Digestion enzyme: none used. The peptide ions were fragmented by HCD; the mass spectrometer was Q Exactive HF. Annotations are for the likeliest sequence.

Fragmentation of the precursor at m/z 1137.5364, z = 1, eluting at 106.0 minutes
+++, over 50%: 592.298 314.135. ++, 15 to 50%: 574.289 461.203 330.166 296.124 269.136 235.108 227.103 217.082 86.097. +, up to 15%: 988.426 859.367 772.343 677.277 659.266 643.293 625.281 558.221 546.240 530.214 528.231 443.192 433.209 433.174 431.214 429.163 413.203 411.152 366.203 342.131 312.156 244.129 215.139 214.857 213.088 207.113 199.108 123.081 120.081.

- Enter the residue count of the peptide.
  Residue count: 10.

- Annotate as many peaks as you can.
  366.20  y3 +SFL
592.30  y5 +PE
217.08  b2 +SE
330.17  b3 +I
431.21  b4 +T
546.24  b5 +D
643.29  b6 +P
772.34  b7 +E
859.37  b8 +S
574.29  y5-H2O
528.23  b5-H2O
625.28  b6-H2O
988.43  b9-H2O
199.11  internal-PE-CO
207.11  internal-SF-CO
213.09  internal-DP
215.14  internal-IT
227.10  internal-PE
235.11  internal-SF
296.12  internal-TDP-H2O
314.14  internal-TDP
342.13  internal-DPE
429.16  internal-DPES
461.20  internal-PESF
86.10  Imm-L/I
120.08  Imm-F

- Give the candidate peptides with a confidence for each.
  SEITDPESFL 0.99

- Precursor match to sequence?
  Using the theoretical m/z of 1137.5310, one obtains an error of +4.7 ppm.

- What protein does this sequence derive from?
  E3 ubiquitin-protein ligase UBR4 (UBR4, Q5T4S7), residues 5166 to 5175.

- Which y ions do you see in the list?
  y3 and y5.